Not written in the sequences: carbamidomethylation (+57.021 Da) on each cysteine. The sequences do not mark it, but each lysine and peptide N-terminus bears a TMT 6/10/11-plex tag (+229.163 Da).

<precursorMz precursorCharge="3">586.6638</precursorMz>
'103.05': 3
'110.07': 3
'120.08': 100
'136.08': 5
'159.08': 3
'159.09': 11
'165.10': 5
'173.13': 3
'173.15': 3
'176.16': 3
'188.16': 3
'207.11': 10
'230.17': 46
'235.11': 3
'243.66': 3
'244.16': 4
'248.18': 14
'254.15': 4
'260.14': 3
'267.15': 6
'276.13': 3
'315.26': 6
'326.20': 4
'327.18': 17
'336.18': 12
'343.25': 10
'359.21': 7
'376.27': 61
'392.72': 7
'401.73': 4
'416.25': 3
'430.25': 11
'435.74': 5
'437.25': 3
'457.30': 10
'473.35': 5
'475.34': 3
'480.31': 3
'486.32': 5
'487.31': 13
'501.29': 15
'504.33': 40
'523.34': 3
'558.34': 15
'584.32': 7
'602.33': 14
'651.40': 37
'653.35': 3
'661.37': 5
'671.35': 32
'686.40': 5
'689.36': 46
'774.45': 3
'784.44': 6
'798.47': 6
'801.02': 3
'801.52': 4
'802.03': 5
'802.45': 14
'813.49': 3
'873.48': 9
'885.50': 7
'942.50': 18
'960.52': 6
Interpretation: EAATSLASFFQK
Confidence: almost certain, 99%
Mods: only the fixed ones
Molecular formula: C75[13C]8H130N16[15N]2O23
Monoisotopic mass: 1756.9765 Da
Error: -4.0 ppm
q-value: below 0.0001
Organism: Mus musculus
Neutral mass: 1756.970 Da
Peaks accounted for: 120.08 [Imm-F]; 159.08 [internal AS]; 207.11 [internal SF-CO]; 230.17 [intact tag]; 235.11 [internal SF]; 244.16 [y_2-NH3++]; 276.13 [internal FQ]; 326.20 [y_3++]; 359.21 [b_1]; 376.27 [y_1]; 430.25 [b_2]; 486.32 [y_2-H2O]; 487.31 [y_2-NH3]; 501.29 [b_3]; 504.33 [y_2]; 584.32 [b_4-H2O]; 602.33 [b_4]; 651.40 [y_3]; 661.37 [a_5]; 671.35 [b_5-H2O]; 689.36 [b_5]; 784.44 [b_6-H2O]; 798.47 [y_4]; 802.45 [b_6]; 873.48 [b_7]; 885.50 [y_5]; 942.50 [b_8-H2O]; 960.52 [b_8]

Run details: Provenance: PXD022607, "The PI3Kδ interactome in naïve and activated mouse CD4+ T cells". Sample source (organism): Mus musculus. Recorded for this sample: material: CD4+ T cell blasts; extract: streptavidin affinity purification; mixed: p110δ-AviTag vs control pull-down, unstimulated vs TCR-stimulated. Protein cleavage by trypsin. Precursors were fragmented using HCD; instrument: Q Exactive Plus.